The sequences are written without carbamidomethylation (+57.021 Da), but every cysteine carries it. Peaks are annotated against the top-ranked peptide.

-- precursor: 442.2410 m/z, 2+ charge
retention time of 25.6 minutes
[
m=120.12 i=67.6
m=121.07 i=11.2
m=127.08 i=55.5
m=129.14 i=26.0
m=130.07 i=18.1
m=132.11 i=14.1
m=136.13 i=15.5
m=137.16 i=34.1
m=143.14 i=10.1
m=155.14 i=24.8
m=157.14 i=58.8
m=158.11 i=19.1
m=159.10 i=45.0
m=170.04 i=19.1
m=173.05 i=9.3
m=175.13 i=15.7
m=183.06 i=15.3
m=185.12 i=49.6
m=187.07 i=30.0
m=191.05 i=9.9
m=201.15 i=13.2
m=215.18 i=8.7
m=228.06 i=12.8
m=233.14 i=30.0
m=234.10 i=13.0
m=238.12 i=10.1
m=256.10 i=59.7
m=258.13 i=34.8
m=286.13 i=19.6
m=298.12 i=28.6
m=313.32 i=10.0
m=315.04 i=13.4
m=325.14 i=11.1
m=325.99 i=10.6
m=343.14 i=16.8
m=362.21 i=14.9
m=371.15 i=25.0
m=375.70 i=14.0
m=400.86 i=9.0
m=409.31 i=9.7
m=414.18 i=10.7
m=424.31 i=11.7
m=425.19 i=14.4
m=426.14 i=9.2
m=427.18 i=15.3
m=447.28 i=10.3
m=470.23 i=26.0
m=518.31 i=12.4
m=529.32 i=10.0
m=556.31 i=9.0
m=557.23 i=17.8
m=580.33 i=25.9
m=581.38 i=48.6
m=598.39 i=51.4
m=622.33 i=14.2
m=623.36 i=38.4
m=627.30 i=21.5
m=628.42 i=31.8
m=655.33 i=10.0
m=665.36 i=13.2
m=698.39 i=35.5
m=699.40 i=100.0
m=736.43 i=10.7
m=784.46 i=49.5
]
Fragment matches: y1+ +K(+8.01) at 155.14, y2+ +T at 256.10, y3+ +D at 371.15, y4+ +V at 470.23, y5+ +Q at 598.39, y6+ +W at 784.46, b2+ +VW at 286.13, b3+ +Q at 414.18, b5+ +VD at 628.42, y1-H2O+ at 137.16, y2-H2O+ at 238.12, y5-H2O+ at 580.33, a2+ at 258.13, imm(W) at 159.10
Rank 1: VWQVDTK(+8.01)
Probability correct: 99%
Modifications: a heavy SILAC label on K7 | Elemental formula: C34[13C]6H62N8[15N]2O12 | Monoisotopic mass: 882.4691 Da | Explained intensity: 30% | Cleavages seen: 6 of 6 | Order not fixed by the main ion series: none

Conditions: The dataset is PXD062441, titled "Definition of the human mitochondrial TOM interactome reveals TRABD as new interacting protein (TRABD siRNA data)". The sample comes from Homo sapiens. Recorded for this sample: strain: HEK293 Flp-In T-REx; material: whole cell lysate; medium: SILAC DMEM high glucose with 10% dialyzed FBS; time: 72 h after siRNA transfection; silac mix: TRABD siRNA versus non-targeting siRNA. The protease here was trypsin. Fragmentation: HCD; instrument: Orbitrap Ascend. Fragment m/z values are accurate only to about 0.5.